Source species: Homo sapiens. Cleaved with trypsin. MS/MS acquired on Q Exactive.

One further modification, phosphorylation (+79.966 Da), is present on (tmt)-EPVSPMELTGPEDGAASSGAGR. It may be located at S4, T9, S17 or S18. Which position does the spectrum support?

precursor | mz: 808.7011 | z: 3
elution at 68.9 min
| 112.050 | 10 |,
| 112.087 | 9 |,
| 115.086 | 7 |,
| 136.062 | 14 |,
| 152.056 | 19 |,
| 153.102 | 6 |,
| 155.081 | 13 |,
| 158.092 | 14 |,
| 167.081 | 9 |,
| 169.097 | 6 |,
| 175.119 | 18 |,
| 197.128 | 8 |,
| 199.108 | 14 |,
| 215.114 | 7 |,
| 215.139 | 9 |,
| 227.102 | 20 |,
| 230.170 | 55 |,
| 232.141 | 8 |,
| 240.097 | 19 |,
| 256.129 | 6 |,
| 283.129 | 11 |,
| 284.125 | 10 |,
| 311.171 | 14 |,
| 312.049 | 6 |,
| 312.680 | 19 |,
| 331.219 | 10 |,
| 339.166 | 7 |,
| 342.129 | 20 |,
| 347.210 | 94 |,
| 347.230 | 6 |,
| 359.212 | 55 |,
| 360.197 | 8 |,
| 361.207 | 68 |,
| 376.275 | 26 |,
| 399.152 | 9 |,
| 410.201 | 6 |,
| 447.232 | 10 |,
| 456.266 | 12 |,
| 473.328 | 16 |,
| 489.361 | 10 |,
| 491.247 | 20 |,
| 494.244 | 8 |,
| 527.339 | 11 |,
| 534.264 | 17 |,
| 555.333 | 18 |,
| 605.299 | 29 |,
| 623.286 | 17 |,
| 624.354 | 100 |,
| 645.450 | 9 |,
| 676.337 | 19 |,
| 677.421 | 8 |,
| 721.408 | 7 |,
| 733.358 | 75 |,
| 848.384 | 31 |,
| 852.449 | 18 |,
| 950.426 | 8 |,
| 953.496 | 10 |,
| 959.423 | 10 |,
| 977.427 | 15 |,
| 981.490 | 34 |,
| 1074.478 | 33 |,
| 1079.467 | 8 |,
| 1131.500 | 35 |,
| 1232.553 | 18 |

S4 fits b6 at 950.426, b7 at 1079.467 and y14 at 1232.553; the alternative, T9, fails to. The modification must be on S4, not on S17, to fit y9 at 733.358, y12 at 1074.478 and y13 at 1131.500. Localization to S4 is in line with y9 at 733.358, y12 at 1074.478 and y13 at 1131.500; localization to S18 is not. (tmt)-EPVS(ph)PMELTGPEDGAASSGAGR, modified at S4.

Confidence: secure, 99%
Matched peaks:
175.119,y1
232.141,y2
360.197,y4
447.232,y5
534.264,y6
605.299,y7
676.337,y8
733.358,y9
848.384,y10
977.427,y11
1074.478,y12
1131.500,y13
1232.553,y14
359.212,b1
456.266,b2
555.333,b3
950.426,b6
1079.467,b7
158.092,y1-NH3
215.114,y2-NH3
959.423,y11-H2O
624.354,b4-H3PO4
721.408,b5-H3PO4
852.449,b6-H3PO4
981.490,b7-H3PO4
331.219,a1
527.339,a3
155.081,internal GP
197.128,internal PV
199.108,internal PE-CO
215.139,internal LT
227.102,internal PE
256.129,internal TGP
284.125,internal GPE
342.129,internal PED
399.152,internal GPED
112.087,Imm-R-NH3
230.170,whole tag